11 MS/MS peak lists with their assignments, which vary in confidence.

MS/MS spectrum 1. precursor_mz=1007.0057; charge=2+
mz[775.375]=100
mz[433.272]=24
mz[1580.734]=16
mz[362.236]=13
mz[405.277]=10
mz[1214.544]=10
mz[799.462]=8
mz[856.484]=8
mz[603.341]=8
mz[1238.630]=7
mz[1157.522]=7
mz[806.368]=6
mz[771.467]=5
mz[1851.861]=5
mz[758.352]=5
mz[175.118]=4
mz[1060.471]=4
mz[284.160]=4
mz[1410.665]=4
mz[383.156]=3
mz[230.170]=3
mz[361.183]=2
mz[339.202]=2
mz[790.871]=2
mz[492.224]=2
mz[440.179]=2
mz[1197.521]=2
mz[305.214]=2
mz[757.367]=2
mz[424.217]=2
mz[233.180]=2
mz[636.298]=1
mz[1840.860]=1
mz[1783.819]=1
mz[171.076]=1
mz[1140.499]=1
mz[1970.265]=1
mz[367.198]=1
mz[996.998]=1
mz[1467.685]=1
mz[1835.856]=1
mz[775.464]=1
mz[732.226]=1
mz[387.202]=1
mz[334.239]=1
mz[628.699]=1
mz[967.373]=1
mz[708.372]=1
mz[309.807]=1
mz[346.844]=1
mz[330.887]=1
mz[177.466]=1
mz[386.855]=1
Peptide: [+304.2071]-GAP[+15.9949]GPVGPP[+15.9949]GDP[+15.9949]GLMGER
How sure: moderate
Alternatives: none close
Labelled peaks:
775.375 → y7
433.272 → b2
1580.734 → y16
362.236 → b1
405.277 → a2
1214.544 → y12
799.462 → b6
856.484 → b7
603.341 → b4
1238.630 → b11
1157.522 → y11
771.467 → a6
758.352 → y7-17
175.118 → y1
1060.471 → y10
284.160 → internal P[+15.9949]GL
1410.665 → y14
383.156 → internal PP[+15.9949]GD
361.183 → y3
790.871 → y16^2+
492.224 → y4
1197.521 → y12-17
305.214 → cleaved tag
757.367 → y7-18
424.217 → internal P[+15.9949]GPVG
171.076 → internal P[+15.9949]G
1140.499 → y11-17
367.198 → internal P[+15.9949]GPV
1467.685 → y15
334.239 → a1

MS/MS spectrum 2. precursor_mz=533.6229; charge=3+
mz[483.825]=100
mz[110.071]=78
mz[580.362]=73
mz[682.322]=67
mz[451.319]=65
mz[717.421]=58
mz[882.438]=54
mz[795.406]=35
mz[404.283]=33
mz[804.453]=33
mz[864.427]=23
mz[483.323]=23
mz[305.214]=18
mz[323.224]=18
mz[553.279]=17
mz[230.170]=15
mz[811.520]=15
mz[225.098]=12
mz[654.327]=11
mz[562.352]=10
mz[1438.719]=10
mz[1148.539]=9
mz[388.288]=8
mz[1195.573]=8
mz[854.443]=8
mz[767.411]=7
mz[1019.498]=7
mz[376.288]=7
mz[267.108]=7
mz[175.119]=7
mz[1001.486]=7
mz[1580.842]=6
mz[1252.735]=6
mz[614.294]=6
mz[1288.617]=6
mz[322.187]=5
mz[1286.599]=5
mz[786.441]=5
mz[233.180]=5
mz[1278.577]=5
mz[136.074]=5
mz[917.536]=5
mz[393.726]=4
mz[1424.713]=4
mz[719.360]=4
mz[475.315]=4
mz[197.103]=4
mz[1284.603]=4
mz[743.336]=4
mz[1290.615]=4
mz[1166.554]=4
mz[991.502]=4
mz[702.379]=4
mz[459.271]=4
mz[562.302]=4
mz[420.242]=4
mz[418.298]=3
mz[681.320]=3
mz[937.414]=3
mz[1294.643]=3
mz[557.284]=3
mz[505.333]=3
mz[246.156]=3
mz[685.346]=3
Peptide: [+304.2071]-VC[+45.9877]ELSHEK[+304.2071]
How sure: high
Alternatives: none close
Protein match: Titin (Ttn, A2ASS6)
Position in protein: 13383-13390
Labelled peaks:
110.071 → immonium H
580.362 → y2
682.322 → b3
451.319 → y1
717.421 → y3
882.438 → b5
795.406 → b4
404.283 → b1
804.453 → y4
864.427 → b5-18
305.214 → cleaved tag
553.279 → b2
225.098 → internal SH
654.327 → a3
562.352 → y2-18
1148.539 → b7
1195.573 → y7
854.443 → a5
767.411 → a4
1019.498 → b6
376.288 → a1
267.108 → internal HE
1001.486 → b6-18
786.441 → y4-18
917.536 → y5
393.726 → y4-18^2+
197.103 → internal SH-28
991.502 → a6
459.271 → y5^2+

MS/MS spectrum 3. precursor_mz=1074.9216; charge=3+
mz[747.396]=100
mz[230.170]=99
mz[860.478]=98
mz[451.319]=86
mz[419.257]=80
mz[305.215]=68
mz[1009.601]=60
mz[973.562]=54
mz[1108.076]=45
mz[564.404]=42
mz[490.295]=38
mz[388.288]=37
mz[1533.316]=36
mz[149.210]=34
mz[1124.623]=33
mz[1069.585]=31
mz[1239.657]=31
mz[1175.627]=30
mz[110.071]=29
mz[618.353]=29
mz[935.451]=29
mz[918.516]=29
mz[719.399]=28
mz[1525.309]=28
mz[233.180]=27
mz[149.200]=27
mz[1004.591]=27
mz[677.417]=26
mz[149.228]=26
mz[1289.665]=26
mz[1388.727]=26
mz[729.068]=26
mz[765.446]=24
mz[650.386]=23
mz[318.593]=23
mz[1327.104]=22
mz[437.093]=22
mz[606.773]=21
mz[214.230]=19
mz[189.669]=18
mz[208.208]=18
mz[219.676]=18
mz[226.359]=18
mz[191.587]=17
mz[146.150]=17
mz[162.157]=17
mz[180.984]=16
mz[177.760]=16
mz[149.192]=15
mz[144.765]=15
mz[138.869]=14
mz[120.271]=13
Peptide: [+304.2071]-NAQEILSDNVYK[+304.2071]DDLNW[+31.9898]LK[+304.2071]
How sure: high
Alternatives: none close
Calculated monoisotopic mass: 3221.7390 Da
Precursor error: +1.2 ppm
Intensity explained: 49%
Protein match: Nebulin (Neb, A0A571BF58)
Position in protein: 5313-5331
Residues the ladder does not order: S7-D8, Y11-K12, L15-W17
Labelled peaks:
747.396 → b4
860.478 → b5
451.319 → y1
419.257 → b1
305.215 → cleaved tag
1009.601 → y5
973.562 → b6
564.404 → y2
490.295 → b2
1124.623 → y6
1239.657 → y7
1175.627 → b8
618.353 → b3
719.399 → a4
1289.665 → b9
1388.727 → b10
765.446 → y3-17

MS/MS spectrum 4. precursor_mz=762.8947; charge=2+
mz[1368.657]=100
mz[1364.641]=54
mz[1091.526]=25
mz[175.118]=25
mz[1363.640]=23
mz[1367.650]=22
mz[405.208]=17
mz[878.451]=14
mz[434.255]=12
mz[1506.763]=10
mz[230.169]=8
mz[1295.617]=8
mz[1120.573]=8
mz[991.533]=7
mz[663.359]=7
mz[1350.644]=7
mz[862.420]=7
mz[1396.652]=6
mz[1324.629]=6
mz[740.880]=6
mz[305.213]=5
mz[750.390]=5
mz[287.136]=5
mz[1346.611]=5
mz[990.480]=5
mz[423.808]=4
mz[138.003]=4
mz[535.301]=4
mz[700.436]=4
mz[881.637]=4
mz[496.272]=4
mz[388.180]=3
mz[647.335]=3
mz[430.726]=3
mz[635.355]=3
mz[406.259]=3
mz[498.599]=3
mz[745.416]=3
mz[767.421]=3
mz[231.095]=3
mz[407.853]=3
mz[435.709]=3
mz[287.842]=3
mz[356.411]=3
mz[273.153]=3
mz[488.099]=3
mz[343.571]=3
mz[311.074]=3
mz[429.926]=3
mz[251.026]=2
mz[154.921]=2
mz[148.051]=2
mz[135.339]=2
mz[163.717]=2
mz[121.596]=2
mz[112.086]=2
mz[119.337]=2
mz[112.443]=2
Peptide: [+304.2071]-ETQSQLESE[+14.0157]R
How sure: high
Alternatives: none close
Calculated monoisotopic mass: 1523.7752 Da
Precursor error: -0.2 ppm
Intensity explained: 31%
Protein match: Desmoplakin (Dsp, E9Q557)
Position in protein: 1935-1944
Residues the ladder does not order: S8-E9
Labelled peaks:
1091.526 → y9
175.118 → y1
405.208 → y3
878.451 → b5
434.255 → b1
1120.573 → b7
991.533 → b6
663.359 → b3
862.420 → y7
305.213 → cleaved tag
750.390 → b4
990.480 → y8
535.301 → b2
388.180 → y3-17
647.335 → y5
406.259 → a1
112.086 → immonium R-17

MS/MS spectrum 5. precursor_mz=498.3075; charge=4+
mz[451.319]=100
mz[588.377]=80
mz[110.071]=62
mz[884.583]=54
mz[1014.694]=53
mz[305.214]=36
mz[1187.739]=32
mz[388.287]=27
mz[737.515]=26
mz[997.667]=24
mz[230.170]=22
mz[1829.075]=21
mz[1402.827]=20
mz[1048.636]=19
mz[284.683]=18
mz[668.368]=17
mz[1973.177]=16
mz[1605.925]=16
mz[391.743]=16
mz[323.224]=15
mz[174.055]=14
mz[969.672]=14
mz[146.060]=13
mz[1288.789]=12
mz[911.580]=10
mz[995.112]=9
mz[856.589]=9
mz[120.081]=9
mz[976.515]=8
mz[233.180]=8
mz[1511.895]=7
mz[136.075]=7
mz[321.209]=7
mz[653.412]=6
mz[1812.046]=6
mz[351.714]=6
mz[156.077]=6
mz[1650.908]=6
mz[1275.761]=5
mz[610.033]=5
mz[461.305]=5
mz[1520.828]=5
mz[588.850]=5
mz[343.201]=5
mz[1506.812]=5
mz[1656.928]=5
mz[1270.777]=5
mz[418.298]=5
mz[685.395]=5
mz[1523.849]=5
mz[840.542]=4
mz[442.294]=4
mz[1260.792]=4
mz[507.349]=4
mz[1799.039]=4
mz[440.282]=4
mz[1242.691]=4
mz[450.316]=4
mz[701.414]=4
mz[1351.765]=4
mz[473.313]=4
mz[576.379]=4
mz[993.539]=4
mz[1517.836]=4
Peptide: [+304.2071]-K[+304.2071]FIW[+3.9949]TNHK[+304.2071]
How sure: high
Alternatives: none close
Calculated monoisotopic mass: 1989.1982 Da
Precursor error: +1.4 ppm
Intensity explained: 54%
Protein match: NADH dehydrogenase [ubiquinone] 1 alpha subcomplex subunit 12 (Ndufa12, Q7TMF3)
Position in protein: 107-114
Residues the ladder does not order: none
Labelled peaks:
451.319 → y1
588.377 → y2
110.071 → immonium H
884.583 → b2
305.214 → cleaved tag
1187.739 → b4
737.515 → b1
997.667 → b3
1402.827 → b6
969.672 → a3
1288.789 → b5
856.589 → a2
120.081 → immonium F
976.515 → y5-17
351.714 → y3^2+
343.201 → y3-17^2+
1270.777 → b5-18
685.395 → y3-17
1260.792 → a5
993.539 → y5

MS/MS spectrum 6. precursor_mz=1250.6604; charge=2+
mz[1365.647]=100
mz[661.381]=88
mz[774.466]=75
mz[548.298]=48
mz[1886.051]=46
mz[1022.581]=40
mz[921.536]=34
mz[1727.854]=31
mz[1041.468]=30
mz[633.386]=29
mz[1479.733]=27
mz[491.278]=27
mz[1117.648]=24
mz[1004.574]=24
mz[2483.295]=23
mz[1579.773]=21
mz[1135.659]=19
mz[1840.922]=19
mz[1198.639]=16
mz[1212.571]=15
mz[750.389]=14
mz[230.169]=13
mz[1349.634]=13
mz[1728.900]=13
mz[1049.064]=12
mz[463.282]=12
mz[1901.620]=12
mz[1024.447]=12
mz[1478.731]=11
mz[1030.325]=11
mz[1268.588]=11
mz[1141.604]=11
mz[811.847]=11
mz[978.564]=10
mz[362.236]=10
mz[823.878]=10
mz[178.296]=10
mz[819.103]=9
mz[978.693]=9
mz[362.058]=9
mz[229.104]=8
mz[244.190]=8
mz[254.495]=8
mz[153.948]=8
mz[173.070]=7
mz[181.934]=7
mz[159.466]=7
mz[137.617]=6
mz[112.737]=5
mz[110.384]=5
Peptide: [+304.2071]-GEGILFTLPGGIPGRDPNANNS
How sure: high
Alternatives: none close
Calculated monoisotopic mass: 2499.3042 Da
Precursor error: +0.8 ppm
Intensity explained: 60%
Residues the ladder does not order: G10-I12, P13-S22
Labelled peaks:
1365.647 → y14
661.381 → b4
774.466 → b5
548.298 → b3
1022.581 → b7
921.536 → b6
1041.468 → y10
633.386 → a4
491.278 → b2
1117.648 → b8-18
1004.574 → b7-18
1579.773 → y16
1135.659 → b8
463.282 → a2
1024.447 → y10-17
1478.731 → y15
1268.588 → y13
362.236 → b1

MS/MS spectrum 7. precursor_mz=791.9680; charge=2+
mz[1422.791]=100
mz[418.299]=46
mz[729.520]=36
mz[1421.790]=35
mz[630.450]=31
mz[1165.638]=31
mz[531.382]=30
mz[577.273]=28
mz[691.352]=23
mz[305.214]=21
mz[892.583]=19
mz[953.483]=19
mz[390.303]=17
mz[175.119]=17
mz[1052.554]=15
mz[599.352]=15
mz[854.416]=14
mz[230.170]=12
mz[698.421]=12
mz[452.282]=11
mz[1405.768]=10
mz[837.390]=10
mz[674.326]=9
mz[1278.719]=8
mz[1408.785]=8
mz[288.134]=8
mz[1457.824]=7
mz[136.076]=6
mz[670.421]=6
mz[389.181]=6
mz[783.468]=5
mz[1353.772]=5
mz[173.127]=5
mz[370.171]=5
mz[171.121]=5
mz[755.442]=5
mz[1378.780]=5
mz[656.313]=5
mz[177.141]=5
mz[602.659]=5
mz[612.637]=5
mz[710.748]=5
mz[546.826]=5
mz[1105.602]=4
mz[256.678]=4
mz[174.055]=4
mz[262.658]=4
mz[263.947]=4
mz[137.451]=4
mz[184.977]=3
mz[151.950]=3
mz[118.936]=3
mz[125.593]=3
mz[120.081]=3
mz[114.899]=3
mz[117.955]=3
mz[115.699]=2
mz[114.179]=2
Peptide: [+304.2071]-LLVVYPW[+3.9949]TQR
How sure: high
Alternatives: none close
Calculated monoisotopic mass: 1581.9204 Da
Precursor error: +0.7 ppm
Intensity explained: 53%
Residues the ladder does not order: P6-Q9
Labelled peaks:
418.299 → b1
729.520 → b4
630.450 → b3
1165.638 → y9
531.382 → b2
577.273 → y4-17
691.352 → y5
305.214 → cleaved tag
892.583 → b5
953.483 → y7
390.303 → a1
175.119 → y1
1052.554 → y8
854.416 → y6
837.390 → y6-17
674.326 → y5-17
288.134 → internal PW[+3.9949]
136.076 → immonium Y
389.181 → internal PW[+3.9949]T

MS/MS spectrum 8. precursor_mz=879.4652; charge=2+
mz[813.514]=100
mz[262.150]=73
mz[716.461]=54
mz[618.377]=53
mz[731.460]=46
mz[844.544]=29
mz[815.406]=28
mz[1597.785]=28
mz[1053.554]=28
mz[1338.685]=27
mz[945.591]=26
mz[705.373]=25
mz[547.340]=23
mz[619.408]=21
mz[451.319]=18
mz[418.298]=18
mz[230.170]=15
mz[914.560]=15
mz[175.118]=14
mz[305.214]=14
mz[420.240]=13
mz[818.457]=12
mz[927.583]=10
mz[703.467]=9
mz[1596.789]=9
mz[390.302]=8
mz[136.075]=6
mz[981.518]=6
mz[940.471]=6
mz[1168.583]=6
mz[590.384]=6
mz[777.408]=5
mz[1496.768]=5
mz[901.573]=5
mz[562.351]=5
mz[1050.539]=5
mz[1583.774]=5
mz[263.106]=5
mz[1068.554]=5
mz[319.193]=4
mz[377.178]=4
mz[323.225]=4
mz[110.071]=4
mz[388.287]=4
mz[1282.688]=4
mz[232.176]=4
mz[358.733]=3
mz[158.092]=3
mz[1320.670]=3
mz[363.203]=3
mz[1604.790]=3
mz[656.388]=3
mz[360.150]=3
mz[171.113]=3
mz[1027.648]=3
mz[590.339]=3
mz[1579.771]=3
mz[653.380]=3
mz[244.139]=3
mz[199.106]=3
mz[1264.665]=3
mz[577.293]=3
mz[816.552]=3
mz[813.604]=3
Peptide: [+304.2071]-N[+0.9840]GIDIYSLTVDSR
How sure: very high
Alternatives: none close
Calculated monoisotopic mass: 1756.9168 Da
Precursor error: -0.5 ppm
Intensity explained: 33%
Protein match: Inter alpha-trypsin inhibitor, heavy chain 4 (Itih4, A6X935)
Position in protein: 31-43
Residues the ladder does not order: G2-I3
Labelled peaks:
262.150 → y2
1053.554 → y9
1338.685 → y12
705.373 → b4
175.118 → y1
305.214 → cleaved tag
420.240 → b1
818.457 → b5
136.075 → immonium Y
981.518 → b6
940.471 → y8
1168.583 → y10
777.408 → y7
1496.768 → b11
562.351 → a3
1050.539 → b7-18
1068.554 → b7
377.178 → y3
1282.688 → b9
158.092 → y1-17
1320.670 → y12-18
360.150 → y3-17
590.339 → b3
244.139 → y2-18
1264.665 → b9-18
577.293 → y5

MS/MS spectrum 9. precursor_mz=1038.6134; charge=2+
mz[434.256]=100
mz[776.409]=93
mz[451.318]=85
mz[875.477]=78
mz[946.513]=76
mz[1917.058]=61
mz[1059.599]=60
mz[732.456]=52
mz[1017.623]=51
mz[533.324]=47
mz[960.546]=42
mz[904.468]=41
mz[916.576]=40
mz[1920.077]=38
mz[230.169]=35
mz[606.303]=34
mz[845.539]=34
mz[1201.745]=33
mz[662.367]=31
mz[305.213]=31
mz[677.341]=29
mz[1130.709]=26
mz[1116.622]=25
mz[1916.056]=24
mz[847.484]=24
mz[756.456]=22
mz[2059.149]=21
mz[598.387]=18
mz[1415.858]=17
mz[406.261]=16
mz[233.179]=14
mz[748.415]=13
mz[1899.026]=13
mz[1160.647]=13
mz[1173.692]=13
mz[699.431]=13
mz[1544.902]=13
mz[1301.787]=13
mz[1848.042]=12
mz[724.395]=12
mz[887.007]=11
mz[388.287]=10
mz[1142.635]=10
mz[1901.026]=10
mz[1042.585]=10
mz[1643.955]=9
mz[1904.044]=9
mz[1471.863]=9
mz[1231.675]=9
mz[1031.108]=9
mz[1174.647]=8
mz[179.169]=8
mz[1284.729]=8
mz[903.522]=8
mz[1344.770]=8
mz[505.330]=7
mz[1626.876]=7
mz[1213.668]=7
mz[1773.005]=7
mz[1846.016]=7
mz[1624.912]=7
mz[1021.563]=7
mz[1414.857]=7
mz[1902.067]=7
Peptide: [+304.2071]-EVENVAITALE[-18.0106]GLK[+304.2071]
How sure: high
Alternatives: none close
Calculated monoisotopic mass: 2075.2124 Da
Precursor error: -0.0 ppm
Intensity explained: 59%
Protein match: Creatine kinase S-type, mitochondrial (Ckmt2, Q6P8J7)
Position in protein: 187-200
Residues the ladder does not order: E11-L13
Labelled peaks:
434.256 → b1
776.409 → b4
451.318 → y1
875.477 → b5
946.513 → b6
1059.599 → b7
732.456 → y4
1017.623 → y7
533.324 → b2
916.576 → y6
845.539 → y5
1201.745 → y9
662.367 → b3
305.213 → cleaved tag
1130.709 → y8
847.484 → a5
406.261 → a1
748.415 → a4
1160.647 → b8
1142.635 → b8-18
1231.675 → b9
1344.770 → b10
505.330 → a2
1213.668 → b9-18
1414.857 → y11

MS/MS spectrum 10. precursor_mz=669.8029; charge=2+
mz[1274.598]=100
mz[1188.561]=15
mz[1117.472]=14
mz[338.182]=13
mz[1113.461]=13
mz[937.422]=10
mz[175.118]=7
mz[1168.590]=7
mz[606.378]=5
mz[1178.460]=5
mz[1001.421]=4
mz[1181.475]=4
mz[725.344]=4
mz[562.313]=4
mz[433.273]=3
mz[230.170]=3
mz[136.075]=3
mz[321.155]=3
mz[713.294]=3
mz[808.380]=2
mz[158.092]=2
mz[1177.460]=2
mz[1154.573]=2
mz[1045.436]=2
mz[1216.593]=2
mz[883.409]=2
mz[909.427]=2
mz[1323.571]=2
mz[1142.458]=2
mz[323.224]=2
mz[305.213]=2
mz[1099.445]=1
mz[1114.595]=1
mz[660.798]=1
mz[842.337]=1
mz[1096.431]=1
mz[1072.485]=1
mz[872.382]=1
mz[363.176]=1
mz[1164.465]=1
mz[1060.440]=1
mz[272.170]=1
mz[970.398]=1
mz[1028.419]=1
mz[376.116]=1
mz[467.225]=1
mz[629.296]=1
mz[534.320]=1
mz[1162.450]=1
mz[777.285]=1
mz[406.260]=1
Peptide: [+304.2071]-QEM[+31.9898]M[+15.9949]EYR
How sure: high
Alternatives: none close
Calculated monoisotopic mass: 1337.5916 Da
Precursor error: -0.3 ppm
Intensity explained: 25%
Protein match: Desmin (Des, P31001)
Position in protein: 318-324
Residues the ladder does not order: none
Labelled peaks:
338.182 → y2
937.422 → b5-64
175.118 → y1
1001.421 → b5
725.344 → b3
562.313 → b2
433.273 → b1
136.075 → immonium Y
321.155 → y2-17
713.294 → y5-64
808.380 → b4-64
158.092 → y1-17
305.213 → cleaved tag
660.798 → p-18^2+
842.337 → y6-64
872.382 → b4
467.225 → y3
534.320 → a2
777.285 → y5

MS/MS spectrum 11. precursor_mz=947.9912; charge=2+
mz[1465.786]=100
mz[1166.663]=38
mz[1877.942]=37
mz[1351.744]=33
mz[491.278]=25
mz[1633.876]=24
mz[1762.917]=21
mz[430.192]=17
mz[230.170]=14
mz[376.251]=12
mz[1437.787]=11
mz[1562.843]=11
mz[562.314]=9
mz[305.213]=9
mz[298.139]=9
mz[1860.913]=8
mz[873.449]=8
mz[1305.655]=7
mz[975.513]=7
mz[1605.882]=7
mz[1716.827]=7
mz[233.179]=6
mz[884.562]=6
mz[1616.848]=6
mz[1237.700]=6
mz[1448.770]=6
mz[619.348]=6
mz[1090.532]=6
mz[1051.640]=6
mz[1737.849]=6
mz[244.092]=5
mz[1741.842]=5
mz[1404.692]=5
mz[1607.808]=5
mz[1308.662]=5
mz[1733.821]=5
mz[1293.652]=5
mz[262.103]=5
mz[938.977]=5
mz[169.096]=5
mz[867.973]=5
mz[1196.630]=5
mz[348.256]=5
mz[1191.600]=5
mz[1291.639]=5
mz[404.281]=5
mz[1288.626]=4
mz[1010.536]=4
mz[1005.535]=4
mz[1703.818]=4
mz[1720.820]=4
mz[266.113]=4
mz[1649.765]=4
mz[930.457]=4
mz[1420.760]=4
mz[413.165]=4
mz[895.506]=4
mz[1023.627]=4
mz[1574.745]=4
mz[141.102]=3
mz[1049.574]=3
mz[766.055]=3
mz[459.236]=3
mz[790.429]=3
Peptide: [+304.2071]-ADAGK[+304.2071]DANNPAEN
How sure: very high
Alternatives: none close
Calculated monoisotopic mass: 1893.9678 Da
Precursor error: +0.0 ppm
Intensity explained: 64%
Protein match: Non-histone chromosomal protein HMG-17 (Hmgn2, P09602)
Position in protein: 60-72
Residues the ladder does not order: G4-K5
Labelled peaks:
1465.786 → b9
1166.663 → b6
1351.744 → b8
491.278 → b2
1633.876 → b11
1762.917 → b12
430.192 → y4
376.251 → b1
1437.787 → a9
1562.843 → b10
562.314 → b3
305.213 → cleaved tag
298.139 → internal PAE
873.449 → b12-17^2+
1605.882 → a11
1616.848 → b11-17
1237.700 → b7
1448.770 → b9-17
1051.640 → b5
244.092 → y2-18
1404.692 → y11
262.103 → y2
938.977 → p-18^2+
169.096 → internal PA
348.256 → a1
413.165 → y4-17
141.102 → internal PA-28

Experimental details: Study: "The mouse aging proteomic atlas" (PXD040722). Species of origin: Mus musculus. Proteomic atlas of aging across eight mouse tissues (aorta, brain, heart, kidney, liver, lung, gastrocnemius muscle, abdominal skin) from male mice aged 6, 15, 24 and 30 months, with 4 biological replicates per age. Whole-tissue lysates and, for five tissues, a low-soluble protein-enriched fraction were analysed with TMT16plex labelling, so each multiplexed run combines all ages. Digestion was done with trypsin. Acquisition instrument: Orbitrap Fusion Lumos.